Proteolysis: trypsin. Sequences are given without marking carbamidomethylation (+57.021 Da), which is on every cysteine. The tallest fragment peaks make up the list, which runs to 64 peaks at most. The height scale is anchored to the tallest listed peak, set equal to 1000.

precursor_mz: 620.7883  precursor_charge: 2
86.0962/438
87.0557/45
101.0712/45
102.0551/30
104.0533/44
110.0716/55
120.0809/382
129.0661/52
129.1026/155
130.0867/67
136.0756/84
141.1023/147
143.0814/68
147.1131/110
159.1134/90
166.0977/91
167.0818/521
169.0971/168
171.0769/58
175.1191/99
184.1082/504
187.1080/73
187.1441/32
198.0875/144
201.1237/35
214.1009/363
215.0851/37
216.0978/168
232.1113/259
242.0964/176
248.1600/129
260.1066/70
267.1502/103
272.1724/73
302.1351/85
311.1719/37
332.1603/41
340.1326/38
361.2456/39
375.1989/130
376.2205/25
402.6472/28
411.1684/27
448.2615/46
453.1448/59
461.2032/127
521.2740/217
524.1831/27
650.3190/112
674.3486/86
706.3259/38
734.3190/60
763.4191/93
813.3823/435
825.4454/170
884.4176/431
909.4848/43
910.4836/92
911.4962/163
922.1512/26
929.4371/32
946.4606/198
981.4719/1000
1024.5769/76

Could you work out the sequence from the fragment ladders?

At charge 2+, a precursor m/z of 620.7883 gives a neutral mass of 1239.562 Da.

Beginning at water plus a proton (19.018), read the y ions from the C-terminus:
y1 147.1131: +128.0953 = K
y2 248.1600: +101.0469 = T
y3 361.2456: +113.0856 = L/I
y4 521.2740: +160.0284 = C(+57.02)
y5 650.3190: +129.0450 = E
y6 813.3823: +163.0633 = Y
y7 884.4176: +71.0353 = A
y8 981.4719: +97.0543 = P
Spacing between the final y ion and MH+: 259.10 = a mass that would fit C(+57.02) + V, or M + Q

What the steps support is [gap 259.10]PAYECLTK; they leave the rest open. L stands for leucine or isoleucine, which have the same mass.

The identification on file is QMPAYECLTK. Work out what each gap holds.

259.10 = QM (calculated 259.099)
Peptide mass: 1239.563 Da (calculated).

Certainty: 0.99
Fragment ions:
mz,ion
86.0962,imm L/I
101.0712,a1
102.0551,imm E
104.0533,imm M
129.1026,y1-H2O
130.0867,y1-NH3
136.0756,imm Y
141.1023,PA-CO internal
147.1131,y1
169.0971,PA internal
232.1113,a2
242.0964,b2-H2O
248.1600,y2
260.1066,b2
332.1603,PAY internal
340.1326,b3-NH3
361.2456,y3
411.1684,b4-NH3
453.1448,YEC internal
461.2032,PAYE internal
521.2740,y4
524.1831,AYEC internal
650.3190,y5
734.3190,PAYECL internal
813.3823,y6
884.4176,y7
981.4719,y8